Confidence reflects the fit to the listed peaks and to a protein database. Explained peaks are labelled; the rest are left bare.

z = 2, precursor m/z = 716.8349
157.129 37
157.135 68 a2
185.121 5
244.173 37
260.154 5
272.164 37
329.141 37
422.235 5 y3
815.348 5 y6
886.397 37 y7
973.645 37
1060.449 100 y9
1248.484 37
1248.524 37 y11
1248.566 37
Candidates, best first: {"AISTSSAYDDQFK": "almost certain, 99%"}
Modified residues: none
Formula: C62H93N15O24
Calculated mass: 1431.6518 Da
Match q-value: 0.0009
Protein: Transaldolase (QYE76_057546, A0AAD8T3L0)
Species: Lolium multiflorum
Precursor neutral mass: 1431.655 Da
Residues the ladder does not order: A1-I2, S3-T4, Y8-D10, Q11-K13

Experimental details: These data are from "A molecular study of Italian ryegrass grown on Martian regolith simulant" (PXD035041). Sample from Lolium multiflorum. The sample: material: root. Peptides were produced with trypsin as the protease. The experiment used TripleTOF 6600 as its mass spectrometer.